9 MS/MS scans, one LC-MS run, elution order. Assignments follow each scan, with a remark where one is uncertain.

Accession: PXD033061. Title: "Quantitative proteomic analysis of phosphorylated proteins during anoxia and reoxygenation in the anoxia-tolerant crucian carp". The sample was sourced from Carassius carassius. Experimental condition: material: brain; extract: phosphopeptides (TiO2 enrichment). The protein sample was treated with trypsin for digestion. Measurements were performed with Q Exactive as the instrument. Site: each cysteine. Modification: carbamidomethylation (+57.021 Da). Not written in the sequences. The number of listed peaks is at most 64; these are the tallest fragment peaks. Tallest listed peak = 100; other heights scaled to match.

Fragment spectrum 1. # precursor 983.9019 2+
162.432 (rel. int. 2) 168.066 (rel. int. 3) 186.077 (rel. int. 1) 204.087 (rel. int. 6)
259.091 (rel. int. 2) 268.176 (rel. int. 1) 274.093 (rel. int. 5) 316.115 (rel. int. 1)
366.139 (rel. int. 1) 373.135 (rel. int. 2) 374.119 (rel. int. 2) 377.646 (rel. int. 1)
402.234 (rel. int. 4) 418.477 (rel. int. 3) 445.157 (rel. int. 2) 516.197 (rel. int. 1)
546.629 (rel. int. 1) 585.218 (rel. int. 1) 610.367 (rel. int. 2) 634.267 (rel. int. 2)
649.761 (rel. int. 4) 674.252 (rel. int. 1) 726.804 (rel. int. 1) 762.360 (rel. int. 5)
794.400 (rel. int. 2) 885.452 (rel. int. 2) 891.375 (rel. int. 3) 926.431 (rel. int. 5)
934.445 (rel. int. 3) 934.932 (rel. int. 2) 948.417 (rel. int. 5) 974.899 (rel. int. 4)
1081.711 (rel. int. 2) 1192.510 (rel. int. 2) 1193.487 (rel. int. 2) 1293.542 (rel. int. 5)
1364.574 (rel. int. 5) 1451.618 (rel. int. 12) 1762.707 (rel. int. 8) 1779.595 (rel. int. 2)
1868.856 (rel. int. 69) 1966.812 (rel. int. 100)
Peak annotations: y6 = 634.267; y7 = 762.360; y9 = 948.417; y11 = 1192.510; y12 = 1293.542; y13 = 1364.574; y14 = 1451.618; b3 = 316.115; b5 = 516.197; b7 = 674.252; b17 = 1762.707; b6-H2O = 585.218; p-H2O 2+ = 974.899
Rank 1: ADEE[Methyl]GSATEDADKKGEDGE (60%); or another sequence or form (40%)

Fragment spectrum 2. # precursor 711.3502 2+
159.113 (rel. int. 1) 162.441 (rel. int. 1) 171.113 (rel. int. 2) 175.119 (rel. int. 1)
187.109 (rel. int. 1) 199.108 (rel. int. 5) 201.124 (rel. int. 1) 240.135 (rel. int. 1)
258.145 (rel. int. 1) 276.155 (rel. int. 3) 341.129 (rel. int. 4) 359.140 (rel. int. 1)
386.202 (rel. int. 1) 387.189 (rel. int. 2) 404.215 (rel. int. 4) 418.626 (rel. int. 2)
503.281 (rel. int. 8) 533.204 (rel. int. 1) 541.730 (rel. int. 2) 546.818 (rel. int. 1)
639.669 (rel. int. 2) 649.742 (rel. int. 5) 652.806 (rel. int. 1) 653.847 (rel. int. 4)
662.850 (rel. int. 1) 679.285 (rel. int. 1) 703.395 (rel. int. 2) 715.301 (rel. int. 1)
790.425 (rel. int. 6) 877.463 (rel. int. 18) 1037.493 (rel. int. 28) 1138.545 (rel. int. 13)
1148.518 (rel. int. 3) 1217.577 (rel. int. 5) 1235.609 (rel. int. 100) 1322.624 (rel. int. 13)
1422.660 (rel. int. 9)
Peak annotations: y2 = 276.155; y3 = 404.215; y4 = 503.281; y6 = 703.395; y7 = 790.425; y8 = 877.463; y9 = 1037.493; y10 = 1138.545; y12 = 1322.624; b2 = 187.109; y2-H2O = 258.145; y3-H2O = 386.202; y3-NH3 = 387.189; y11-H2O = 1217.577; y12-H2O 2+ = 652.806; a2 = 159.113; internal PT-CO = 171.113; internal PT = 199.108; internal TV = 201.124; internal PTC-H2O = 341.129; internal PTC = 359.140; internal PTCSS = 533.204
Rank 1: VSPTCSSTVVQEK (99%)

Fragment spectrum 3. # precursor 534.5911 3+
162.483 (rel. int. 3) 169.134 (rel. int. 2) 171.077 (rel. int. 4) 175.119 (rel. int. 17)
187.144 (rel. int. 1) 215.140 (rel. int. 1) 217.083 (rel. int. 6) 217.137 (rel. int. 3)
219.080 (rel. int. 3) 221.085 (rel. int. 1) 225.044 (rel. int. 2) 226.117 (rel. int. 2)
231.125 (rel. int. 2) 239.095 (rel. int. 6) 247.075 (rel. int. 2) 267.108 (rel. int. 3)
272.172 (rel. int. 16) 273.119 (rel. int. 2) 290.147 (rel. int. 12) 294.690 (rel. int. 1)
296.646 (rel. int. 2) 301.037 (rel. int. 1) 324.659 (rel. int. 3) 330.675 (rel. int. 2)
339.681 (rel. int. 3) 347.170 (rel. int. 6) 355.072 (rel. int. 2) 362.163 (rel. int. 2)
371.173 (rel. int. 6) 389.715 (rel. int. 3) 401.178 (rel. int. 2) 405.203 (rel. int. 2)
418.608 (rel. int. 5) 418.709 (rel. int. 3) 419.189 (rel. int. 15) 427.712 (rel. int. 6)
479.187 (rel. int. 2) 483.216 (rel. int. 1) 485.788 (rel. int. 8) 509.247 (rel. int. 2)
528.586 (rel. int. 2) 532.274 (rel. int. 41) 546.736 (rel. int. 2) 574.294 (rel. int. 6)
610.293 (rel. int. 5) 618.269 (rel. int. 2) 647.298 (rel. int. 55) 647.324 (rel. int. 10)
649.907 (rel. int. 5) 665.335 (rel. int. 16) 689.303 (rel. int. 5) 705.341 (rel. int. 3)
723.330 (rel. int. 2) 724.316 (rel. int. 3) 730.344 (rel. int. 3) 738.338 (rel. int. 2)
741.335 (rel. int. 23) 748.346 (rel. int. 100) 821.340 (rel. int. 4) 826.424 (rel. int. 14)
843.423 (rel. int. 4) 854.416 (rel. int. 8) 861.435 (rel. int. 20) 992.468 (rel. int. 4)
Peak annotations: y1 = 175.119; y2 = 290.147; y3 = 419.189; y4 = 532.274; y5 = 647.298; y6 = 748.346; y7 = 861.435; y8 = 992.468; b4 = 509.247; b5 = 610.293; b6 = 741.335; b6 2+ = 371.173; b7 = 854.416; b7 2+ = 427.712; y2-NH3 = 273.119; y3-H2O = 401.178; y6-H2O = 730.344; y7-H2O = 843.423; b2-NH3 = 226.117; b5-H2O 2+ = 296.646; b6-H2O = 723.330; b6-NH3 = 724.316; b6-H2O 2+ = 362.163; b7-H2O 2+ = 418.709; a7 = 826.424; p-H2O 3+ = 528.586; internal IT-CO = 187.144; internal IT = 215.140; internal TD = 217.083; internal HE = 267.108
Rank 1: NKHETMITDLEDR (75%); or another sequence or form (25%)

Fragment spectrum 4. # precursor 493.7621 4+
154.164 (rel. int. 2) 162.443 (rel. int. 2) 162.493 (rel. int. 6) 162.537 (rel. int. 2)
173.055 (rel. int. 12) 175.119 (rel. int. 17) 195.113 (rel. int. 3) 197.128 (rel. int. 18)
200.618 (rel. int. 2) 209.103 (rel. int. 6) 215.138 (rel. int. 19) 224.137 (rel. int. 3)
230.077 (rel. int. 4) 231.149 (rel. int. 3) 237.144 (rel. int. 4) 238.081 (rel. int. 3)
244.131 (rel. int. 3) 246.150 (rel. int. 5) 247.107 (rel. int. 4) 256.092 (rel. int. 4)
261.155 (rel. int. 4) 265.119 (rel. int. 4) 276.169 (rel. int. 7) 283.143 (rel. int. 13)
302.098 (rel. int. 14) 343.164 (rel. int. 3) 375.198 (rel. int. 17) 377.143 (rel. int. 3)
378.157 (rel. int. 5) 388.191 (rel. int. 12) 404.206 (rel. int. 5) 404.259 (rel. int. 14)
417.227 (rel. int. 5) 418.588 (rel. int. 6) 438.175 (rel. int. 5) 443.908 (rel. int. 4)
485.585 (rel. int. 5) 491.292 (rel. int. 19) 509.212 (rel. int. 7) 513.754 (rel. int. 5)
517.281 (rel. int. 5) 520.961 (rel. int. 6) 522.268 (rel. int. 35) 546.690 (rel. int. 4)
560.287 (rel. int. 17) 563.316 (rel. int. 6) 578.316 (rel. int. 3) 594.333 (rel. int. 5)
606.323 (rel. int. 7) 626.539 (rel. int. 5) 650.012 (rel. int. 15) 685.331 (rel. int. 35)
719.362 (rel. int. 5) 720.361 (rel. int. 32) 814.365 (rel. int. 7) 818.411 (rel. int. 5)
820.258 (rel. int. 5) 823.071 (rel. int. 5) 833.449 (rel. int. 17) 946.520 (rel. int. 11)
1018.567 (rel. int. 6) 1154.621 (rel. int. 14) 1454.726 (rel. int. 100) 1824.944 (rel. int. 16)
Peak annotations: y1 = 175.119; y3 = 404.259; y4 = 491.292; y4 2+ = 246.150; y5 = 606.323; y6 = 720.361; y7 = 833.449; y7 2+ = 417.227; y8 = 946.520; y10 = 1154.621; y13 = 1454.726; y13 3+ = 485.585; y16 = 1824.944; b2 = 276.169; b7 = 818.411; b9 2+ = 513.754; y4-H2O 2+ = 237.144; y13-NH3 2+ = 719.362; b3-NH3 = 388.191; internal AH = 209.103; internal N[Deamidated]N = 230.077; internal N[Deamidated]NAH = 438.175
Rank 1: FKEIN[Deamidated]NAHAILNDSTKR (50%); or FKEINN[Deamidated]AHAILNDSTKR (45%)

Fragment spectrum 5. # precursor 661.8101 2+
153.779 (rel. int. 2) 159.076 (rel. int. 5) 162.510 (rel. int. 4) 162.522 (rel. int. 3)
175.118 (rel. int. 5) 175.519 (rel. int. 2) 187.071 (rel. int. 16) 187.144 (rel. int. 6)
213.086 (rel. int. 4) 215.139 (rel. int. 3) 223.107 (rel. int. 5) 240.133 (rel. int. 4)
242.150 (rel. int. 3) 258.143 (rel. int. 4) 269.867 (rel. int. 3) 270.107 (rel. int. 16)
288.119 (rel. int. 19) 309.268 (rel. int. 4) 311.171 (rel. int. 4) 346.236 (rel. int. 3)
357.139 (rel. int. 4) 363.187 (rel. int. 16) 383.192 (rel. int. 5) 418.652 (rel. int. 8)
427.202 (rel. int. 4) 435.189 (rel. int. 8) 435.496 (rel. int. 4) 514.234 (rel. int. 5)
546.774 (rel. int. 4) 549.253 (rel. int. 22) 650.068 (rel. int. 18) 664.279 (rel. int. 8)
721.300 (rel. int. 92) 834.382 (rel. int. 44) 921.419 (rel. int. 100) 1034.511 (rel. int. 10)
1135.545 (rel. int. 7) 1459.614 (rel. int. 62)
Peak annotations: y3 = 363.187; y5 = 549.253; y6 = 664.279; y7 = 721.300; y8 = 834.382; y9 = 921.419; y10 = 1034.511; y11 = 1135.545; b2 = 187.071; b3 = 288.119; y2-H2O = 258.143; b3-H2O = 270.107; b4-H2O = 383.192; a2 = 159.076; internal TL-CO = 187.144; internal TL = 215.139
Rank 1: GETLSLGDADSEK at M+1 (99%)

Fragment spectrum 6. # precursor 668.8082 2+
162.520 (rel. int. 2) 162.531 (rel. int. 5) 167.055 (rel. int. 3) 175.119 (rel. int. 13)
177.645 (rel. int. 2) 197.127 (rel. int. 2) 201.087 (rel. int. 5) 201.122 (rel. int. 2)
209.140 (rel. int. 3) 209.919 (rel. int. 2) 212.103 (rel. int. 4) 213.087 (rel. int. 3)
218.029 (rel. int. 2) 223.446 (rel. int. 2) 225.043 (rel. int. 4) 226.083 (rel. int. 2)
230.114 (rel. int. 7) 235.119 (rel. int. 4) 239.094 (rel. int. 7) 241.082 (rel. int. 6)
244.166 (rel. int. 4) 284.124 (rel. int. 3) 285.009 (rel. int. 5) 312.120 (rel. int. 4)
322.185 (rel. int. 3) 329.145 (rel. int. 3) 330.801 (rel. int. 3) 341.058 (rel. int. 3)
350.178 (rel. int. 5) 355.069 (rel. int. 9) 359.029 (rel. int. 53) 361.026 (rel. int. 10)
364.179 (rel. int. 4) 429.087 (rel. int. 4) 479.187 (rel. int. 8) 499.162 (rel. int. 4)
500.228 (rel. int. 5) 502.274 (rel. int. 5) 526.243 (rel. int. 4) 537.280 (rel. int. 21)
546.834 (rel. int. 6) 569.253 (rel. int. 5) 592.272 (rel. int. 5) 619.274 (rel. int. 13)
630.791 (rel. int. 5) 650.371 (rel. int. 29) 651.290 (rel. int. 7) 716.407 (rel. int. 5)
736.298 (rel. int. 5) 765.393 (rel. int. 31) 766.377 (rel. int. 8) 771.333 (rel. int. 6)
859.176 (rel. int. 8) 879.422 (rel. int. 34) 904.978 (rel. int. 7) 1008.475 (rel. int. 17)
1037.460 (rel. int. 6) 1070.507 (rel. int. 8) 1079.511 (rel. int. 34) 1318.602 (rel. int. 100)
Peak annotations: y1 = 175.119; y2 = 322.185; y4 = 537.280; y5 = 650.371; y6 = 765.393; y7 = 879.422; y8 = 1008.475; y9 = 1079.511; b3 = 329.145; b2-NH3 = 241.082; b3-NH3 = 312.120; a2 = 230.114
Rank 1: QEAENN[Deamidated]LNTFR (98%)

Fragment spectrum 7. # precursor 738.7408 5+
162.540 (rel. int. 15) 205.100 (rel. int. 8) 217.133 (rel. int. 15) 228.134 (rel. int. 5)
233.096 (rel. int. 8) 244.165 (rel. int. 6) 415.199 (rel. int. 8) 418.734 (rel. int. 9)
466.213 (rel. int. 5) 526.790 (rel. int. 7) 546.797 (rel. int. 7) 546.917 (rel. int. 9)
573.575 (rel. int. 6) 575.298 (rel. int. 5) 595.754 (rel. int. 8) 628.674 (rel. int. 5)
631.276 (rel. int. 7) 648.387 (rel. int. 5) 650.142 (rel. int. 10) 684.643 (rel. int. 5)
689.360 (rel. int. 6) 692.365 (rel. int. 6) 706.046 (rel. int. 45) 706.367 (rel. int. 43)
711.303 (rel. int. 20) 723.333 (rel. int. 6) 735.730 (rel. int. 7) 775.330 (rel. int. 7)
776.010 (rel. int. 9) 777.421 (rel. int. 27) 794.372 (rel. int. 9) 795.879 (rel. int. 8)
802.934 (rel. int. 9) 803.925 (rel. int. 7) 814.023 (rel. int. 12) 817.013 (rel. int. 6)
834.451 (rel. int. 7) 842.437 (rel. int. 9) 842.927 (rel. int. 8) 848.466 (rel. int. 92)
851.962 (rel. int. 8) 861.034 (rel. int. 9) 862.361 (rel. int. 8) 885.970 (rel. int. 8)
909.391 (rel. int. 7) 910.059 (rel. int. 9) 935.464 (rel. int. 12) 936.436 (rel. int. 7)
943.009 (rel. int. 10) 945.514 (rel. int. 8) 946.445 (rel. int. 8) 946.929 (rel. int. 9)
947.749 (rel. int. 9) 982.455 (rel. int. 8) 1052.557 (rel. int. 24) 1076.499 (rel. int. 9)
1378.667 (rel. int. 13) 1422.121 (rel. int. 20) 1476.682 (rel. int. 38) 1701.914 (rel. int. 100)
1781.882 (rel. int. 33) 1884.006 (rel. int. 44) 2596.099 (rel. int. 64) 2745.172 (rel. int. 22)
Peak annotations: y6 = 723.333; y7 = 794.372; y8 2+ = 466.213; y24 = 2596.099; b6 = 648.387; b7 = 777.421; b8 = 848.466; b9 = 945.514; b10 2+ = 546.797; b11 2+ = 575.298; y17-H2O 2+ = 936.436
Rank 1: GVLQHLEAPFGTDN[Deamidated]CSAWDAGKKDASHATSEMQK at M+2 (85%); or GVLQHLEAPFGTDNCSAWDAGKKDASHATSEMQK at M+3 (5%)

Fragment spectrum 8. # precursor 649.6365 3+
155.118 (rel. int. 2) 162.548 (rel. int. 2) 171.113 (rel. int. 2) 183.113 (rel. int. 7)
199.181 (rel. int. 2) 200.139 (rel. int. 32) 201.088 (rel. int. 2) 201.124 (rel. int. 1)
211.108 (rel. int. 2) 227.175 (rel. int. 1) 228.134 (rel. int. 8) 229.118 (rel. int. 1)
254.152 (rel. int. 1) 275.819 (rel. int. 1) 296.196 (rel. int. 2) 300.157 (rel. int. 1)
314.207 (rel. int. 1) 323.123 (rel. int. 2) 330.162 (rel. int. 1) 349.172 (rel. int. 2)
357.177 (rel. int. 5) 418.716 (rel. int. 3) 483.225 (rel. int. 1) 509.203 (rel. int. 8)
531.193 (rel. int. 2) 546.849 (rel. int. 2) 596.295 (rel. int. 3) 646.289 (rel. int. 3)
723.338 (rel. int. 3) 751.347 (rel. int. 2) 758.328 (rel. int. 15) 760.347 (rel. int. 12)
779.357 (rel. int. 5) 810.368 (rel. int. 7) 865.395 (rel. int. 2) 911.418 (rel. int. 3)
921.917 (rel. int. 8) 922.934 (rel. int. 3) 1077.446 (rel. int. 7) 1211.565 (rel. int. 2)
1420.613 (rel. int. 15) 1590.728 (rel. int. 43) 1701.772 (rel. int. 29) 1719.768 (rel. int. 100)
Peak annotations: y3 = 349.172; y4 = 509.203; y6 = 723.338; y7 = 810.368; y8 = 911.418; y13 = 1420.613; y14 2+ = 760.347; y15 = 1590.728; y16 = 1719.768; b2 = 228.134; b3 = 357.177; b7 = 779.357; y14-H2O 2+ = 751.347; y16-H2O = 1701.772; b2-NH3 = 211.108; a2 = 200.139; internal AV = 171.113; internal EA = 201.088; internal EAV = 300.157
Rank 1: NLEAVETLGSTSTICSDK and a sodium ion in place of a proton (+21.982 Da), position not fixed by the fragments (90%)

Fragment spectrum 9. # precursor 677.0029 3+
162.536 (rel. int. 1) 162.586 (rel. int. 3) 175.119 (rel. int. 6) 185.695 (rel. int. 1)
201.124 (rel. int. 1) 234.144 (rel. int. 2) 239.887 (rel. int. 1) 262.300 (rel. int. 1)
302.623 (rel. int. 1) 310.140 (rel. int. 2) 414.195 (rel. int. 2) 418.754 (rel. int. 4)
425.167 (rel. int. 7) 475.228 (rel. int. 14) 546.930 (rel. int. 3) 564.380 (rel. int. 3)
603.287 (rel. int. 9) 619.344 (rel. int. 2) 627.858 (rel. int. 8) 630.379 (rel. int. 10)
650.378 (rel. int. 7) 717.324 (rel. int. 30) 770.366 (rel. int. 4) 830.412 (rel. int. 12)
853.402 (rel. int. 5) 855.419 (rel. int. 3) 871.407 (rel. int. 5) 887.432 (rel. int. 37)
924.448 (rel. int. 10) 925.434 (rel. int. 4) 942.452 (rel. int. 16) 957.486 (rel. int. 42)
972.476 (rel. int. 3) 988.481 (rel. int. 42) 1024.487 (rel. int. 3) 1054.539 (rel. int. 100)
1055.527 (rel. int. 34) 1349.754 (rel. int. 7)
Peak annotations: y1 = 175.119; y4 = 475.228; y5 = 603.287; y6 = 717.324; y7 = 830.412; y8 = 887.432; y9 = 988.481; y18 2+ = 957.486; b4 = 414.195; b7 = 770.366; b8 = 871.407; b9 = 942.452; b8-H2O = 853.402; b9-H2O = 924.448; b9-NH3 = 925.434; b10-NH3 = 1024.487; internal VT = 201.124
Rank 1: N[Deamidated]GLQQLDTAVTGLNQGQDR (95%)